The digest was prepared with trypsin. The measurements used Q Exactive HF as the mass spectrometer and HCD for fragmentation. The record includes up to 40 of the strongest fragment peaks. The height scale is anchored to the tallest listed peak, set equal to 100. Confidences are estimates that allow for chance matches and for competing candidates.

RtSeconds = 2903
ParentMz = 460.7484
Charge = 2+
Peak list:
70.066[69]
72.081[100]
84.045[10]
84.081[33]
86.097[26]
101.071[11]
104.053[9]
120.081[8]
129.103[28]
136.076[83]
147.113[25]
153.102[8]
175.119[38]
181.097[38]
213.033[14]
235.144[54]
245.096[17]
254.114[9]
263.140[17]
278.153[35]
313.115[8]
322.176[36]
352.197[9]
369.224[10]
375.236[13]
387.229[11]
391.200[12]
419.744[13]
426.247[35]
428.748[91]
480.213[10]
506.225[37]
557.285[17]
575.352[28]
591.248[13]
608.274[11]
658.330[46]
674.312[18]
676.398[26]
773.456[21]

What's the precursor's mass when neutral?
Neutral mass: 919.482 Da; formula: (m/z − 1.00728) × 2.

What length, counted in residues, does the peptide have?
It has 8 residues.

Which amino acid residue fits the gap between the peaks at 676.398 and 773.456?
A residue mass of 97.053, that of proline (P), matches the observed gap of 97.058.

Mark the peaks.
175.119 y1, 375.236 y3, 575.352 y5, 676.398 y6, 773.456 y7, 387.229 y7 2+, 245.096 b2, 181.097 b2-CH4SO, 428.748 parent-CH4SO 2+, 70.066 imm P, 86.097 imm L/I, 104.053 imm M

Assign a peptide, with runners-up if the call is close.
M[+15.9949]PTISSIR (confidence 99%)
Likely co-fragmented peptide: KFDDPAVQSDMK/3 at m/z 460.89, with 147.113 y1, 278.153 y2, 391.200 b3, 480.213 y4, 506.225 b4, 608.274 y5, 674.312 b6